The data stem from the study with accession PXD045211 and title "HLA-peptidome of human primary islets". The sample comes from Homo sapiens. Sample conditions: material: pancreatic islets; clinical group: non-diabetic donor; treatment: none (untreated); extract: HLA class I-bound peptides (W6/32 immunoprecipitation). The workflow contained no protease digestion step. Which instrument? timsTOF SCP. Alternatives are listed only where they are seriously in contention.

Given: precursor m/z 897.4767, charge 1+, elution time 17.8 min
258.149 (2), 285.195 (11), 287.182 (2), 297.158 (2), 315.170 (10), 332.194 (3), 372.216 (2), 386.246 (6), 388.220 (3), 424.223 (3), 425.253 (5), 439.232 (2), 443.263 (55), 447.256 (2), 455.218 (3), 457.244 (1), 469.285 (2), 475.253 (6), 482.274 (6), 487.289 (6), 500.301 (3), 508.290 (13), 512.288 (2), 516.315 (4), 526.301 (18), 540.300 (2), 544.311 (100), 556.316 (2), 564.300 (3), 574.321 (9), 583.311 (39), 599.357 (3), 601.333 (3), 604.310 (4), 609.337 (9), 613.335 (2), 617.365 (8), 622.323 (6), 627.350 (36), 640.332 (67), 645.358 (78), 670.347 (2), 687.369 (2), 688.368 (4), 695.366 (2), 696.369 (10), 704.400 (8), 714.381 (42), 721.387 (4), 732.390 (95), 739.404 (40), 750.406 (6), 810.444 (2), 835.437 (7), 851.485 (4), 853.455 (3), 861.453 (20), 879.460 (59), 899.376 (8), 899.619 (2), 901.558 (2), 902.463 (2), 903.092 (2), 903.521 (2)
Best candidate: SAVGKTTSF (99%)
Modifications: none
Formula: C39H64N10O14
Backbone bonds with an ion: 8 of 8
Order taken from the database: none
Ion assignments:
544.311: b6
732.390: b8
645.358: b7
640.332: y6
879.460: p-H2O
443.263: b5
714.381: b8-H2O
739.404: y7
583.311: y5
627.350: b7-H2O
526.301: b6-H2O
285.195: internal VGK
315.170: b4
704.400: a8
617.365: a7
386.246: internal VGKT
622.323: y6-H2O
425.253: b5-H2O
721.387: y7-H2O
516.315: a6
388.220: internal GKTT
455.218: y4
258.149: b3
810.444: y8
297.158: b4-H2O